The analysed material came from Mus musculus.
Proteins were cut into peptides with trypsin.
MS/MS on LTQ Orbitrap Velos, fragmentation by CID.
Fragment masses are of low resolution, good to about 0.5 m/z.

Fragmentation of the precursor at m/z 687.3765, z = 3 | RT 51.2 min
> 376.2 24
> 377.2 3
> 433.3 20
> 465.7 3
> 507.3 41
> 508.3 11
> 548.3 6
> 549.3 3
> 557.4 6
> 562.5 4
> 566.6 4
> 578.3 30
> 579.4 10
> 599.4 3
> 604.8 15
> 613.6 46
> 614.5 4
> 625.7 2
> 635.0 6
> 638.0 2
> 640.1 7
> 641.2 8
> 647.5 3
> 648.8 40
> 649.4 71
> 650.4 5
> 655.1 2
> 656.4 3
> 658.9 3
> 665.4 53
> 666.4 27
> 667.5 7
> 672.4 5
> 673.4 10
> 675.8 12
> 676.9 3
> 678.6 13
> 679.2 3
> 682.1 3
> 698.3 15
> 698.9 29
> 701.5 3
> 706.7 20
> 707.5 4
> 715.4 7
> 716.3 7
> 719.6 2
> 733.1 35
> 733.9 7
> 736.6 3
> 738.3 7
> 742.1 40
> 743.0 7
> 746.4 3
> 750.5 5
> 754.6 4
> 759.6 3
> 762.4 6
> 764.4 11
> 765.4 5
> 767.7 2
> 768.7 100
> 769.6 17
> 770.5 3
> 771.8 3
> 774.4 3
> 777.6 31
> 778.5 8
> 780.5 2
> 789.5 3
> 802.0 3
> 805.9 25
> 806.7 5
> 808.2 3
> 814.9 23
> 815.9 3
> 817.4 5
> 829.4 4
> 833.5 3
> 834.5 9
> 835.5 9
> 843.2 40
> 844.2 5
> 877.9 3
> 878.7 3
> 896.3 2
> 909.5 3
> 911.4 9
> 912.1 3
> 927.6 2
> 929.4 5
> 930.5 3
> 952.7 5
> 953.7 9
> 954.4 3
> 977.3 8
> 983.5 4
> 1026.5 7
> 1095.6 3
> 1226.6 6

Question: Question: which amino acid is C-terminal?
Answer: Lysine, written K.

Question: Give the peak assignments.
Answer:
y1 +K[TMT6plex]: 376.2
y2 +M: 507.3
y4 +SA: 665.4
y5 +V: 764.4
y6 +A: 835.5
b7: 929.4
b8 +P: 1026.5
b11++ +AGA: 613.6
b12++ +A: 648.8
b13++ +V: 698.3
b15++ +SA: 777.6
b16++ +M: 843.2
b5-H2O: 673.4
b7-H2O: 911.4
b4 or y3: 578.3
b11-H2O++ or b11-NH3++: 604.8
b14-H2O++ or y13-H2O++: 733.1
y13++ or b14++: 742.1
y1 isotope: 377.2
y2 isotope: 508.3
y4 isotope: 666.4
y5 isotope: 765.4
b7 isotope: 930.5

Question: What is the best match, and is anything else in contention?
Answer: C[Nethylmaleimide]IVHIHTPAGAAVSAMK[TMT6plex], 98%

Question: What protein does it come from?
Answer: Alpha-adducin (Add1, Q9QYC0), residues 236 to 252.